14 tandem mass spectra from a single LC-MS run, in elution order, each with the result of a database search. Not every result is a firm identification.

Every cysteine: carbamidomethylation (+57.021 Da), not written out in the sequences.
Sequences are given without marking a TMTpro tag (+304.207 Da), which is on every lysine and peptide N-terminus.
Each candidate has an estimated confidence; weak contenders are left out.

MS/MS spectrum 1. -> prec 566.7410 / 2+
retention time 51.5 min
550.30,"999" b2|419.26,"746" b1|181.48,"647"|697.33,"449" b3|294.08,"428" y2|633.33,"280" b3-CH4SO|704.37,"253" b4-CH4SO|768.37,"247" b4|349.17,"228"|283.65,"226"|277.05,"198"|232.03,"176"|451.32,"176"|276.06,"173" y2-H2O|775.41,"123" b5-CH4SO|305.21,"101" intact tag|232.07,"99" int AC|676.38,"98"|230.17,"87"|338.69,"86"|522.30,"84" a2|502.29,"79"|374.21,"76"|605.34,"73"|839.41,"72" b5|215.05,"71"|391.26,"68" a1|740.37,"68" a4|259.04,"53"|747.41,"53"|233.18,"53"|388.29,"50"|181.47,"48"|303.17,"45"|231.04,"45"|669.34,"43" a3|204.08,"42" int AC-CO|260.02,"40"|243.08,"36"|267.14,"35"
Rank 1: NMM[Oxidation]AACD
Confidence: 95%

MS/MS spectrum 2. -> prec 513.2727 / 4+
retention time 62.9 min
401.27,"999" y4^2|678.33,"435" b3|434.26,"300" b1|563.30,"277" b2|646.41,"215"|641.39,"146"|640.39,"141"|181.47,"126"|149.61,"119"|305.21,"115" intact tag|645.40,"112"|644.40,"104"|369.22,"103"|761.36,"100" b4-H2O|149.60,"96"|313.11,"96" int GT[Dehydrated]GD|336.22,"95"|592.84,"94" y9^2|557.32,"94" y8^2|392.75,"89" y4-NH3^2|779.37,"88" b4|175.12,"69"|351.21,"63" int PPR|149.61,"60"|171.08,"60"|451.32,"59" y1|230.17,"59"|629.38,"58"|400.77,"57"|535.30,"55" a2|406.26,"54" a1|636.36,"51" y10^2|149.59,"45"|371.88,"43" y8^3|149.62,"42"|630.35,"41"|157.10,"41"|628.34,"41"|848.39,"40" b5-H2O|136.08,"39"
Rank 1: EEDTSAGT[Dehydrated]GDPPRK
Confidence: 55%
Also possible: EEDTSAGTGD[Dehydrated]PPRK (30%); something unlisted (15%)
Localization is not certain.

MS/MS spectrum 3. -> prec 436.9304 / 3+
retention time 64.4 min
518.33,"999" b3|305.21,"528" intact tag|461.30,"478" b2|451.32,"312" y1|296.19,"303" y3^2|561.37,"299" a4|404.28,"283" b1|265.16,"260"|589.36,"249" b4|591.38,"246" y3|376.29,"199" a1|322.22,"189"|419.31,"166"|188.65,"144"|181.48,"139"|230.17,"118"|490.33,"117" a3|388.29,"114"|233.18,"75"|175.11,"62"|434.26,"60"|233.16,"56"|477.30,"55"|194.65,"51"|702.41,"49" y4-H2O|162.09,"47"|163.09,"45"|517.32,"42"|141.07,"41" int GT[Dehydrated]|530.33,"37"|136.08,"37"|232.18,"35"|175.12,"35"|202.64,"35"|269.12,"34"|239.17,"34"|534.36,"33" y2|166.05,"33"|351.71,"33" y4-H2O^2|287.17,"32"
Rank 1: VGGAEGT[Dehydrated]K
Confidence: 90%

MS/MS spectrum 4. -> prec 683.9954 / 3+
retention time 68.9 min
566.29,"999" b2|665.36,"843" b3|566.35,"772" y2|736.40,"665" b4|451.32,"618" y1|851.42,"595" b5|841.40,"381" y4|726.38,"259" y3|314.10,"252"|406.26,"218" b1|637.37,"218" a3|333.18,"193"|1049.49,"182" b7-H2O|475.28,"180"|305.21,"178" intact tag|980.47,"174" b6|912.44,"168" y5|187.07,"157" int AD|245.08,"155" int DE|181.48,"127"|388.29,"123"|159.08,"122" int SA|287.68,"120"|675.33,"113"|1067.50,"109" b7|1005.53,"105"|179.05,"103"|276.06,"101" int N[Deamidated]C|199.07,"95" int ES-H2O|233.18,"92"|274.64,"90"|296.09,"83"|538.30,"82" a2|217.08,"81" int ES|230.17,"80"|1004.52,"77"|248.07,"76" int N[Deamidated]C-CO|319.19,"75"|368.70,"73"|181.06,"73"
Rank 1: TCVADESAAN[Deamidated]CDK
Confidence: 99%

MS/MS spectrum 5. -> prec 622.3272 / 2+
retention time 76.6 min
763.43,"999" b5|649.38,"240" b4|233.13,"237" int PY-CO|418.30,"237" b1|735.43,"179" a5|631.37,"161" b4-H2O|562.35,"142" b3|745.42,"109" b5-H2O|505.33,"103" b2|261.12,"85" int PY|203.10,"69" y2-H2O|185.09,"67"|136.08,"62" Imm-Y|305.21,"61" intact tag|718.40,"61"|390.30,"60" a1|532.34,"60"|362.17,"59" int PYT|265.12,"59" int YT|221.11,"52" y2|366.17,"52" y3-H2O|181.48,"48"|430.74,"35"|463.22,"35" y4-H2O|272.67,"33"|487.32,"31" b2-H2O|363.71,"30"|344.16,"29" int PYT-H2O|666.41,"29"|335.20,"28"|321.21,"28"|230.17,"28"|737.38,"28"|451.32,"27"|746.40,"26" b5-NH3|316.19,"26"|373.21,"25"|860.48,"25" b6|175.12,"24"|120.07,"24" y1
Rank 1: LSGSNPYTT
Confidence: 99%

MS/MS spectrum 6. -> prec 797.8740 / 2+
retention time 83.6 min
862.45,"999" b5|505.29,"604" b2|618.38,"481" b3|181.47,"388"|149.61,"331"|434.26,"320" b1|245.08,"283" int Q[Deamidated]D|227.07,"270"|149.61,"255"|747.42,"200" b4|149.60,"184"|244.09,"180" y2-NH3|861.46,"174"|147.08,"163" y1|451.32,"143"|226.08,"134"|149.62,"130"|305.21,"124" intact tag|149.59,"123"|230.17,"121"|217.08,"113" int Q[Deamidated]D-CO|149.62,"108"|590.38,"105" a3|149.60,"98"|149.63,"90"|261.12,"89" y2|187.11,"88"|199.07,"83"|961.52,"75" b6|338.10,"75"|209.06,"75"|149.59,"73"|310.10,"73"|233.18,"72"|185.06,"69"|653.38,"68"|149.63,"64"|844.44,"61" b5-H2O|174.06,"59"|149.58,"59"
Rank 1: EALQ[Deamidated]DVEDENQ
Confidence: 99%

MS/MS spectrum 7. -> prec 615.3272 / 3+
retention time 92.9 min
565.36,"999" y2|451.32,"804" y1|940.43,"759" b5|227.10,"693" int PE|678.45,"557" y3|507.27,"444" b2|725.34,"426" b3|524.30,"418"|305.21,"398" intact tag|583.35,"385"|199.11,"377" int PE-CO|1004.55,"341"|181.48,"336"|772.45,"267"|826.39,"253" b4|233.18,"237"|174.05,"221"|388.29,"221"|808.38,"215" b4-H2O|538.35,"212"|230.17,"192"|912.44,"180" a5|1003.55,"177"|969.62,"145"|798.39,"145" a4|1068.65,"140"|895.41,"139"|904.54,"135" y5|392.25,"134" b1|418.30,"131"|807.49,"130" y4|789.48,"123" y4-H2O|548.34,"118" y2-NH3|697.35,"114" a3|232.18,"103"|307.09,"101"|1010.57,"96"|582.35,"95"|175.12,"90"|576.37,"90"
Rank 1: SDW[Dioxidation]TNPEINK
Confidence: 90%

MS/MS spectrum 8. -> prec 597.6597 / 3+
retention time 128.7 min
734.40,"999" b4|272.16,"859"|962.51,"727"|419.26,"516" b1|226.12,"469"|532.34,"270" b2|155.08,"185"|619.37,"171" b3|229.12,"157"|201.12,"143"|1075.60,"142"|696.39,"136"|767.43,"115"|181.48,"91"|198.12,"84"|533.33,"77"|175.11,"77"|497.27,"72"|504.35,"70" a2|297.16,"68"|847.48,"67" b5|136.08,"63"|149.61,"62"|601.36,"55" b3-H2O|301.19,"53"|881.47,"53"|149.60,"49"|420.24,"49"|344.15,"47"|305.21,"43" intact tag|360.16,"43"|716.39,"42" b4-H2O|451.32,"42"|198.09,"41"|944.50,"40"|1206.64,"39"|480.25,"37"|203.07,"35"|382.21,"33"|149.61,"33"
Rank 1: NLSDIGWPVFEIP
Confidence: 80%
Also possible: something unlisted (20%)

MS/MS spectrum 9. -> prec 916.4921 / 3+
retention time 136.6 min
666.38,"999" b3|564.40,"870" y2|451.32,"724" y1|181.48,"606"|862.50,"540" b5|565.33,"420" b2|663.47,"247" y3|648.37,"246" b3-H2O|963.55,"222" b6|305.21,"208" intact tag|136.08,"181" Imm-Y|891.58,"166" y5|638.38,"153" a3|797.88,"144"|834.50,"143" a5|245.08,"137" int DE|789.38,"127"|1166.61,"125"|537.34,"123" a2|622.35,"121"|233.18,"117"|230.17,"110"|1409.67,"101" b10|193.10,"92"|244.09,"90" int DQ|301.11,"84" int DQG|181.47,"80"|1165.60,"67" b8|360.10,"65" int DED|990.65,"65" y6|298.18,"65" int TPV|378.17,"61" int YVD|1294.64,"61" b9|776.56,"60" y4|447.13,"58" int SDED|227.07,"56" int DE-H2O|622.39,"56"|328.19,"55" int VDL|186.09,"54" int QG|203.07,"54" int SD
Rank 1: PYTPVTSDEDQGYVDLVIK
Confidence: 99%

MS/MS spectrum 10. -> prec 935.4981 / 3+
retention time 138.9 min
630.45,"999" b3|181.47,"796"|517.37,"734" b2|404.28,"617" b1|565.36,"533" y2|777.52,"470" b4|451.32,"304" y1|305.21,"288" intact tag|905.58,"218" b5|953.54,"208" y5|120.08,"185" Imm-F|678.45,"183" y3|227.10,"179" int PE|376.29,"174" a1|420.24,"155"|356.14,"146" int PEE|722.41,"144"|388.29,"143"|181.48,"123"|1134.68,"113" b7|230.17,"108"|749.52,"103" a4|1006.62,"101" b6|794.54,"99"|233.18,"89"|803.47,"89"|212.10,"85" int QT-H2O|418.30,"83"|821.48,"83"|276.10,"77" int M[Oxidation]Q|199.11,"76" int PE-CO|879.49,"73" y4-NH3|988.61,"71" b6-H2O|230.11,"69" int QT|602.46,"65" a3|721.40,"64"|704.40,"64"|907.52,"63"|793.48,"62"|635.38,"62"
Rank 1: VLLFQTQSPEEM[Oxidation]QGW[Dioxidation]INK
Confidence: 85%
Also possible: something unlisted (15%)

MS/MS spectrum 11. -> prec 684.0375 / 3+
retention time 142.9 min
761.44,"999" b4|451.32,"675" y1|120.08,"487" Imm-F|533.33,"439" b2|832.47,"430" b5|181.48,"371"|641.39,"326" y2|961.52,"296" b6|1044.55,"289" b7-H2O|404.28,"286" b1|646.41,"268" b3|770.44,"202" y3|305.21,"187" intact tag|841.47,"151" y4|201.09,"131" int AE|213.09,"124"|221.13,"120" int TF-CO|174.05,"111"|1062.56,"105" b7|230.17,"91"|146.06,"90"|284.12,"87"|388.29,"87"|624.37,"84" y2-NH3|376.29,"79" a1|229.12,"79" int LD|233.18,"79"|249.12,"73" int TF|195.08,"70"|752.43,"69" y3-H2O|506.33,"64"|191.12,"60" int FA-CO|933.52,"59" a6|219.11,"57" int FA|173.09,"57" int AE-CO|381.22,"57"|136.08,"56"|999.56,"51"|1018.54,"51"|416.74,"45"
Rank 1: VELDAETFAEW[Trp->Kynurenin]K
Confidence: 90%

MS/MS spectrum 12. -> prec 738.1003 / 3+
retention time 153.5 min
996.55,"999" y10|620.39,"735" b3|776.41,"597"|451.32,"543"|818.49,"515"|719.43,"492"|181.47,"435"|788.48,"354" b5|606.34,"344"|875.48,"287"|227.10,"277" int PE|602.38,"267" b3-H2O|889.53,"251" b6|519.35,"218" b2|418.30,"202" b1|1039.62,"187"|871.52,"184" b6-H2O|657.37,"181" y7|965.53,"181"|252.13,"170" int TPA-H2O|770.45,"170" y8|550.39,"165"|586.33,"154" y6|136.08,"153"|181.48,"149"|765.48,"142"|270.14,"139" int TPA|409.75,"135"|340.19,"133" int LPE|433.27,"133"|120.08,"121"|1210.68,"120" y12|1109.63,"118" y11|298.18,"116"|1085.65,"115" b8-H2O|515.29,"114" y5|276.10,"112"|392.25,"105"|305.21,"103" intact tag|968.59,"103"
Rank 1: LTTPATLTLPEIAAS[Dehydrated]GLTR
Confidence: 45%
Also possible: LTTPATLTLPEIAASGLT[Dehydrated]R (40%); something unlisted (15%)
Localization is not certain.

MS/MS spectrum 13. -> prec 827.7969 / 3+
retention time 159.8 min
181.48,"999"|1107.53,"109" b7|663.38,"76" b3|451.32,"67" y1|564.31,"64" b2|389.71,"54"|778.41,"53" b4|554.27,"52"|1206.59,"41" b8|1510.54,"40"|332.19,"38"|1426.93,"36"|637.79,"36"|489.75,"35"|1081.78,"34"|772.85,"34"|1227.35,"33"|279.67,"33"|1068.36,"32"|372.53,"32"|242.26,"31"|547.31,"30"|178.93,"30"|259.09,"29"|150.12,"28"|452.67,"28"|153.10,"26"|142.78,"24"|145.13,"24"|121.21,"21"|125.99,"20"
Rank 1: MQVN[Deamidated]AEEVVVGDLVEIK
Confidence: 90%

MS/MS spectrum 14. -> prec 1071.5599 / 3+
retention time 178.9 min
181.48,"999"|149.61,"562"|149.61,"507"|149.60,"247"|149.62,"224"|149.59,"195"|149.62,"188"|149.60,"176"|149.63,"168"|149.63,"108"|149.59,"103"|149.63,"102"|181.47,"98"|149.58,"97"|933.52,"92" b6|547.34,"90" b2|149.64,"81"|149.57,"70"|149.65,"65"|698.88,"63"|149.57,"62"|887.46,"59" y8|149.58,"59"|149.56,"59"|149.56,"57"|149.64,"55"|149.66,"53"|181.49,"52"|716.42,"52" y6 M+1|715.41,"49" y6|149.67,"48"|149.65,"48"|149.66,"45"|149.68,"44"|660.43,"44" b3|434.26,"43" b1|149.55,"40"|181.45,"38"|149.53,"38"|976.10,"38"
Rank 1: ELISADLEHTLAELQELDGDVQEALR with an M+1 precursor
Confidence: 60%
Also possible: something unlisted (40%)

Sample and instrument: Species in the dataset: Homo sapiens and Mus musculus. Recorded for this sample: run type: fraction series; material: hippocampus; tmt channels: wild type and Crbn knockout mice (4 each); fraction: 4. The protein sample was treated with trypsin for digestion. Instrument used: Orbitrap Eclipse. Fragmentation used: HCD.